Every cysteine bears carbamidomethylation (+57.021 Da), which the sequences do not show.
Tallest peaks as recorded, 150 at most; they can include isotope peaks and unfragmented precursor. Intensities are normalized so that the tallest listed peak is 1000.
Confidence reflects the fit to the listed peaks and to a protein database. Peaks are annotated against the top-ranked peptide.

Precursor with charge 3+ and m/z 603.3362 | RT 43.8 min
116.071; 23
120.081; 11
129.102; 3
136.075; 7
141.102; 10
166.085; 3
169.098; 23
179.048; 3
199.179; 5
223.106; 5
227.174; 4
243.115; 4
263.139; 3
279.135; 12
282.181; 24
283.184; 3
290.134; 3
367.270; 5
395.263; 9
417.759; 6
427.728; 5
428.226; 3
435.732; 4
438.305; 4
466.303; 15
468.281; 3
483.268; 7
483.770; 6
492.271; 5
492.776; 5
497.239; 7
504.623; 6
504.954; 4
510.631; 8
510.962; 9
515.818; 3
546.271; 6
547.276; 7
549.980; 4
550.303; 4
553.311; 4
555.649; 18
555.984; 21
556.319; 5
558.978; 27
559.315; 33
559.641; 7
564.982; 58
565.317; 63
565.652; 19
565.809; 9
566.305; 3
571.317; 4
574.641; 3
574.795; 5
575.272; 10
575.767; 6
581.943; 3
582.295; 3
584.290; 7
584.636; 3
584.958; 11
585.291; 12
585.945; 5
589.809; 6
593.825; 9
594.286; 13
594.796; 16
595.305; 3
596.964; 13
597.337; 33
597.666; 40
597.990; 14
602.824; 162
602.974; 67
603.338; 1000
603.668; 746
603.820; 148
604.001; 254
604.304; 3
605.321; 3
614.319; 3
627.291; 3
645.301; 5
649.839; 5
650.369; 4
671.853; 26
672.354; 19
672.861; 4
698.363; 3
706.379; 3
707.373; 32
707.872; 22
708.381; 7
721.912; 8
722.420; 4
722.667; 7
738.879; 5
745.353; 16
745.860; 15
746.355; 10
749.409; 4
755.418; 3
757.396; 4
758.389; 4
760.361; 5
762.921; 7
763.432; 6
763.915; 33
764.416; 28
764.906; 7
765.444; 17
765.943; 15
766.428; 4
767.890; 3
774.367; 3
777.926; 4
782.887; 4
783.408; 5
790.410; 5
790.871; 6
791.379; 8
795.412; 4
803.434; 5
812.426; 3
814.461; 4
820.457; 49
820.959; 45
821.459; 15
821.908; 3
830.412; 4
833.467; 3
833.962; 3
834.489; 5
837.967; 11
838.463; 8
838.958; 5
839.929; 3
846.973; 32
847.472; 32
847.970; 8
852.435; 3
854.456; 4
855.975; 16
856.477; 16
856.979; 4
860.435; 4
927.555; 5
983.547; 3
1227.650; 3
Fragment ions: 116.071 = y1, 136.075 = imm(Y), 141.102 = a2, 169.098 = b2, 199.179 = internal-LL-CO, 227.174 = internal-LL, 279.135 = y2, 282.181 = b3, 283.184 = b3 13C, 367.270 = a4, 395.263 = b4, 438.305 = a5, 466.303 = b5, 597.337 = prec-H2O+++, 597.666 = prec-NH3+++, 603.338 = prec+++, 603.668 = prec+++ 13C, 604.001 = prec+++ 13C2, 614.319 = y11-H2O++, 671.853 = y12++, 672.354 = y12++ 13C, 672.861 = y12++ 13C2, 698.363 = y13-H2O++, 707.373 = y13++, 707.872 = y13++ 13C, 760.361 = y6, 763.915 = y14++, 764.416 = y14++ 13C, 765.444 = b15++, 765.943 = b15++ 13C, 820.457 = y15++, 820.959 = y15++ 13C, 821.459 = y15++ 13C2, 837.967 = b16-H2O++, 838.463 = b16-H2O++ 13C, 838.958 = b16-H2O++ 13C2, 846.973 = b16++, 847.472 = b16++ 13C, 847.970 = b16++ 13C2, 855.975 = y16++, 856.477 = y16++ 13C, 856.979 = y16++ 13C2, 1227.650 = y11-H2O
Best hit: PALLAPSLATLKEHSYP [almost certain, 99%]
Calculated mass: 1806.9880 Da
Precursor mass error: -0.7 ppm
Bond coverage: 8 of 16

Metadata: The sample: run type: standard. Fragmentation mode: HCD. Origin: chemical peptide synthesis.